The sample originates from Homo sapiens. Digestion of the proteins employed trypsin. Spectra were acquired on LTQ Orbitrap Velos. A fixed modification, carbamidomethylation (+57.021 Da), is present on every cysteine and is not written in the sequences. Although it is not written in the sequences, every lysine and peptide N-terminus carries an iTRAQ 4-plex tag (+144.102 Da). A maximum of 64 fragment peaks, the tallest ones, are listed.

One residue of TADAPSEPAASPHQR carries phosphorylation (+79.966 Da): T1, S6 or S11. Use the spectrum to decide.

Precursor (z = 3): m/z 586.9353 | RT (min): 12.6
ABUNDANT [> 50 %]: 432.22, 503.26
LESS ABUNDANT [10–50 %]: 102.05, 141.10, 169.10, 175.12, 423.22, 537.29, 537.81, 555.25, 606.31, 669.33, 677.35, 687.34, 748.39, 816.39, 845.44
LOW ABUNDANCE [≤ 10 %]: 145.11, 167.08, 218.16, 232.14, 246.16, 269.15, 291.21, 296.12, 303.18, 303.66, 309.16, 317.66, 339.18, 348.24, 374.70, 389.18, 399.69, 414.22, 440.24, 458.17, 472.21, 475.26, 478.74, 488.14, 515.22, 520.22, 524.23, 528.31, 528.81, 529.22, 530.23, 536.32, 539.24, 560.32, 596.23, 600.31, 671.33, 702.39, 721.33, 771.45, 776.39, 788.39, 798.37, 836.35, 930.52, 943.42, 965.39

Fits S11, not S6: y8 2+ at 472.21, b6 at 687.34 and b7 at 816.39. Supporting ion data: b4 at 503.26, b6 at 687.34 and b7 at 816.39. Fit: S11, not T1. Position of the modification: S11. Written out: TADAPSEPAAS[Phospho]PHQR.

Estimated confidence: almost certain
Peaks accounted for: {"Imm-E": 102.05, "internal AP-CO": 141.10, "whole tag": 145.11, "internal AP": 169.10, "y1": 175.12, "a1": 218.16, "b1": 246.16, "y4 2+": 269.15, "y2": 303.18, "y5-H3PO4 2+": 303.66, "y6-H3PO4 2+": 339.18, "y7-H3PO4 2+": 374.70, "b3-H2O": 414.22, "y8-H3PO4 2+": 423.22, "b3": 432.22, "y3": 440.24, "y8 2+": 472.21, "a4": 475.26, "b4": 503.26, "y4": 537.29, "b5": 600.31, "y5-H3PO4": 606.31, "b6-H2O": 669.33, "y6-H3PO4": 677.35, "b6": 687.34, "y7-H3PO4": 748.39, "a7": 788.39, "b7-H2O": 798.37, "b7": 816.39, "y8-H3PO4": 845.44, "y8": 943.42}